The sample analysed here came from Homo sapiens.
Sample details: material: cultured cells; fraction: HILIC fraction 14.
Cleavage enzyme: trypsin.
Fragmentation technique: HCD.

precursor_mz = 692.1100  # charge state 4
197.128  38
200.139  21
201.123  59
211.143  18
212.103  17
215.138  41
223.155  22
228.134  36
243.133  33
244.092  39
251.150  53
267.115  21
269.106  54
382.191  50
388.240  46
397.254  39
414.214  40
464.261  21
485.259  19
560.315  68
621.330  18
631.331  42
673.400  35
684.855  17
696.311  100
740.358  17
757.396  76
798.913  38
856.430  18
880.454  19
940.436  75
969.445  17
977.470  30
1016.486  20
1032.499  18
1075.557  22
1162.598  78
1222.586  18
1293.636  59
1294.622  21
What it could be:
1) KTPHLVNLNEDPLMSEC[Carbamidomethyl]LLYHIK via the M+1 peak	0.90
Modified residues: carbamidomethylation on C17 | Elemental formula: C123H198N32O36S2 | Monoisotopic mass: 2763.4088 Da | Intensity explained: 27% | Bond coverage: 8 of 22 | Source protein: Kinesin-like protein KIF1C (KIF1C, O43896) | Observed mass: 2764.411 Da (M+1 peak) | Order not shown by the fragments: K1-H4, L5-D11, P12-L13, E16-L18, H21-K23
Peak identities: y3 (397.254); int. LYH (414.214); b4 (464.261); y4 (560.315); b11^2 (631.331); y5 (673.400); y8 (1075.557); y9 (1162.598); y10 (1293.636)